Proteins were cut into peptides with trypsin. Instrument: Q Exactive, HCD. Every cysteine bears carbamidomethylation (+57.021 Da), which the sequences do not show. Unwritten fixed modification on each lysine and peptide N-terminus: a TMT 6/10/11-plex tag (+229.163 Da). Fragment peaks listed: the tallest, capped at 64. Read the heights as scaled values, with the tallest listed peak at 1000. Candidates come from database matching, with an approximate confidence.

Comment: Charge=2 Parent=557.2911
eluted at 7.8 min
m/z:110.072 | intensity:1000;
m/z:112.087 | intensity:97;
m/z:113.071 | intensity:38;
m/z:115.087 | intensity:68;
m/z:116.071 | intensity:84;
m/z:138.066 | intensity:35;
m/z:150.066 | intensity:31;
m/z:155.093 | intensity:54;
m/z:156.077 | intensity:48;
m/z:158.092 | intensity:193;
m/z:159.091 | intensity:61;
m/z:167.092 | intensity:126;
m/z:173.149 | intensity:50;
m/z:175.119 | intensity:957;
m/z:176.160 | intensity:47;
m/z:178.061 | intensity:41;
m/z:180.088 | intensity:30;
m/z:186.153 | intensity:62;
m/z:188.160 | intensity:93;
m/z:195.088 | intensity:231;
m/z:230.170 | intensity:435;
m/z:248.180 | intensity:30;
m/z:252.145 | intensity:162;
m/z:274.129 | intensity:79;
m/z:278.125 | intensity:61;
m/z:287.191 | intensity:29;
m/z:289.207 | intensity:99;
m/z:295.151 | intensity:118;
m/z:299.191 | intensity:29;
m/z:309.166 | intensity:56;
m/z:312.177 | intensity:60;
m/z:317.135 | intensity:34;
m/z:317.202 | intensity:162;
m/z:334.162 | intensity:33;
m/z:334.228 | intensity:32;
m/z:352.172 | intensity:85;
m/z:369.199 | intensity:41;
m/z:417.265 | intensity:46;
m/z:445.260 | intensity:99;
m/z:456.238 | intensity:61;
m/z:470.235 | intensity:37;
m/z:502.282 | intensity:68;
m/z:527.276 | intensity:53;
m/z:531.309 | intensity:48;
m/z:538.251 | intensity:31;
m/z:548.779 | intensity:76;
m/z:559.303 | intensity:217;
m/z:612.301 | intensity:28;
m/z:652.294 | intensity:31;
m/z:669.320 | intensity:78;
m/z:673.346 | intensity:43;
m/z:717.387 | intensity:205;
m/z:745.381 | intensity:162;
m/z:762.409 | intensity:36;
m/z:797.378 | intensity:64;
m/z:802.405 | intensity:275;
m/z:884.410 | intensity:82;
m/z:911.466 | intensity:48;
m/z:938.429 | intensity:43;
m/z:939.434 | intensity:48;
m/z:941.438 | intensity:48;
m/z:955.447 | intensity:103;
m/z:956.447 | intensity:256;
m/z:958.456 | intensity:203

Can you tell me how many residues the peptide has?
The peptide has 8 residues.

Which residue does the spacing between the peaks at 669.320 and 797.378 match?
The observed gap, 128.058, agrees with the residue mass of glutamine (Q), 128.059.

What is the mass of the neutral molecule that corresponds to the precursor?
Taking the proton mass 1.00728 off the m/z and then multiplying by 2 gives 1112.568 Da.

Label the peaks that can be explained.
ion	m/z
y1	175.119
y2	312.177
y3	369.199
y5	612.301
y6	669.320
y7	797.378
b1	317.202
b2	445.260
b3	502.282
b4	559.303
b5	745.381
b6	802.405
b7²⁺	470.235
y1-NH3	158.092
y2-NH3	295.151
y3-NH3	352.172
y4-NH3	538.251
y6-NH3	652.294
a1	289.207
a2	417.265
a4	531.309
a5	717.387
precursor-NH3²⁺	548.779
int. GH-CO	167.092
int. GH	195.088
imm(H)	110.072
imm(R-NH3)	112.087
imm(W)	159.091
cleaved tag	230.170

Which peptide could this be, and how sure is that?
SQGGWGHR (prob. 0.99)

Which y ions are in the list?
y1, y2, y3, y5, y6 and y7.

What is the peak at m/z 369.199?
You are looking at y3 at m/z 369.199, which corresponds to the last 3 residues (GHR), charge 1+.

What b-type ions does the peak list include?
b1, b2, b3, b4, b5, b6 and b7.